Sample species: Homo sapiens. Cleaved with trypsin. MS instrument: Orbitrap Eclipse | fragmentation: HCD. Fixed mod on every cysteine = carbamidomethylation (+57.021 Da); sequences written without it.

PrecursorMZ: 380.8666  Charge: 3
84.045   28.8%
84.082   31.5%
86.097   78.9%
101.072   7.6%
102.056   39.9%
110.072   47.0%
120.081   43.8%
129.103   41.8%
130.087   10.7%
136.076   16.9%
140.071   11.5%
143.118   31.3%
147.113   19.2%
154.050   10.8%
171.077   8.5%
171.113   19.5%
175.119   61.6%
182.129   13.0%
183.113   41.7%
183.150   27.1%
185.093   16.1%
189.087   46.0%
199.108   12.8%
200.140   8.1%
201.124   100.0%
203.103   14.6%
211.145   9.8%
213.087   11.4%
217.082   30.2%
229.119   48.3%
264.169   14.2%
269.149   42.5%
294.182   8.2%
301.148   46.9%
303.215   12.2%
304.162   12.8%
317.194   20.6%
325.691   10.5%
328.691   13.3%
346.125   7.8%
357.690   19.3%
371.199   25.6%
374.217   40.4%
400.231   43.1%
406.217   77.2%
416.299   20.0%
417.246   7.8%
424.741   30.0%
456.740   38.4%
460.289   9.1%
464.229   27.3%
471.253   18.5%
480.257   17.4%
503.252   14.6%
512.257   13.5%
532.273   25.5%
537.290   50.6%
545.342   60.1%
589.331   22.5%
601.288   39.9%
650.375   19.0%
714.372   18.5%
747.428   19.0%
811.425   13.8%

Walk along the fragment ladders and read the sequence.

Since the precursor at m/z 380.8666 has charge 3+, its neutral mass is 1139.578 Da.

y ladder, read from the C-terminal end, beginning with water plus a proton (19.018):
y1 175.119: +156.101 = R
y3 317.194: +142.075 = maybe A + A
y4 464.229: +147.035 = M(+15.99)
y5 601.288: +137.059 = H
y6 714.372: +113.084 = L/I
y7 811.425: +97.053 = P
Last y ion to whole peptide (MH+): 329.16 = an open gap

From these steps alone: <329.16>PLHM[+15.9949]<142.075>R. Read L as L or I.

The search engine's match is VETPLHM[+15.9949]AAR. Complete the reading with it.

VET weighs 329.159, for the gap of 329.16.
AA weighs 142.074, for the gap of 142.075.
Total: 1139.576 Da calculated, 1139.578 Da from the precursor.

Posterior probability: 99%
Assignments: immonium E-18 (84.045); immonium L/I (86.097); immonium E (102.056); immonium H (110.072); y1 (175.119); a2 (201.124); b2 (229.119); y5-64(2+) (269.149); y5(2+) (301.148); y3 (317.194); y6-64(2+) (325.691); y6(2+) (357.690); y7-64(2+) (374.217); y4-64 (400.231); y7(2+) (406.217); y8-64(2+) (424.741); y8(2+) (456.740); y4 (464.229); y9-18(2+) (512.257); y5-64 (537.290); y5 (601.288); y6-64 (650.375); y6 (714.372); y7-64 (747.428); y7 (811.425)